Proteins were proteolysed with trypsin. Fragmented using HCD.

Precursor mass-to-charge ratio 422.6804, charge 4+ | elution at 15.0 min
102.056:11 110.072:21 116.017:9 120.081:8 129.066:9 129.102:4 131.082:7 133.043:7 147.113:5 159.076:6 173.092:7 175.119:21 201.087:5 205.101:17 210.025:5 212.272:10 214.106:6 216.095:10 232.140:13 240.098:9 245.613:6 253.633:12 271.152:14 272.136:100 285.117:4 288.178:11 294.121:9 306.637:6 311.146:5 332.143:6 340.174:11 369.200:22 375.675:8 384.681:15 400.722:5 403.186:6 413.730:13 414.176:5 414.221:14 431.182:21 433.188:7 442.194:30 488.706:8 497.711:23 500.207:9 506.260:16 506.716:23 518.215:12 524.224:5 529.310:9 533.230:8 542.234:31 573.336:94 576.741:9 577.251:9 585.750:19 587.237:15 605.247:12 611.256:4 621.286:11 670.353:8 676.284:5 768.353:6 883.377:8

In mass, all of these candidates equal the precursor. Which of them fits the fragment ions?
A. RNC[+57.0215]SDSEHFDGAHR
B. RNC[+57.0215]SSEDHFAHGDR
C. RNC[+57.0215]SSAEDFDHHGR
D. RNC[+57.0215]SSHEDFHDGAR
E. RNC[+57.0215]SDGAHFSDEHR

C: RNC[+57.0215]SSAEDFDHHGR. b and y ions matched to peaks: 6 for A, 8 for B, 20 for C, 8 for D and 6 for E.

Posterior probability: 99%
Marked peaks:
y9^2+: 542.234
y7^2+: 442.194
y8^2+: 506.716
y8-H2O^2+: 497.711
y3: 369.200
b3: 431.182
y1: 175.119
immonium H: 110.072
y10^2+: 585.750
y4: 506.260
b5-H2O: 587.237
y6^2+: 384.681
b2: 271.152
y2: 232.140
y4^2+: 253.633
b4: 518.215
b5: 605.247
y5: 621.286
immonium E: 102.056
b3^2+: 216.095
b4-H2O: 500.207
b5-H2O^2+: 294.121
a5: 577.251
y10-H2O^2+: 576.741
y7: 883.377
y9-H2O^2+: 533.230
immonium F: 120.081
y6-H2O^2+: 375.675
immonium C(cam): 133.043
y7-H2O^2+: 433.188
int AE-CO: 173.092
int SA-CO: 131.082
int SA: 159.076
a3: 403.186
y6: 768.353
b6: 676.284
int AE: 201.087
y5^2+: 311.146